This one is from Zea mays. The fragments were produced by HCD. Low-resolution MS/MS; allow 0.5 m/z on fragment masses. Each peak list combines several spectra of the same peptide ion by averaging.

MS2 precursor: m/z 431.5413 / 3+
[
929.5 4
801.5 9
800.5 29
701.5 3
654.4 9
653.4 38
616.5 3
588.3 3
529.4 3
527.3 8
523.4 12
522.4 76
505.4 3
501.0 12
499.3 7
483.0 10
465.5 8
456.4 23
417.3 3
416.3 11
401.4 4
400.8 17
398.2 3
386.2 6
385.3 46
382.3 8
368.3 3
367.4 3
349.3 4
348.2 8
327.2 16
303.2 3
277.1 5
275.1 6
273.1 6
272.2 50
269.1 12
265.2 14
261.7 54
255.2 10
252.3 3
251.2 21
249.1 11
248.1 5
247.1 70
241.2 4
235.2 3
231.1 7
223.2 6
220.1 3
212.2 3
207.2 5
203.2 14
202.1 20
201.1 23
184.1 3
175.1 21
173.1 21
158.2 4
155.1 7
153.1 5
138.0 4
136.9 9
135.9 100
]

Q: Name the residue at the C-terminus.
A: The residue is arginine (R).

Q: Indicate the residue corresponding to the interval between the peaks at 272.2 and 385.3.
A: The peaks are 113.1 apart, matching leucine or isoleucine (L/I) with residue mass 113.1.

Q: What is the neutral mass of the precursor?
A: 1291.602 Da, where the mass equals 3 times (m/z − 1.00728).

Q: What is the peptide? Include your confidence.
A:
#1 EYAEFMHLPR 99%

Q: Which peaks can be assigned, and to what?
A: 135.9 immonium Y; 522.4 y4; 247.1 b4^2; 261.7 y4^2; 272.2 y2; 385.3 y3; 653.4 y5; 800.5 y6; 456.4 y7-H2O^2; 175.1 y1; 400.8 y6^2; 327.2 y5^2; 265.2 a2; 523.4 y4+i; 501.0 y8^2; 255.2 y2-NH3; 654.4 y5+i; 801.5 y6+i; 465.5 y7^2; 158.2 y1-NH3; 929.5 y7; 368.3 y3-NH3; 367.4 y3-H2O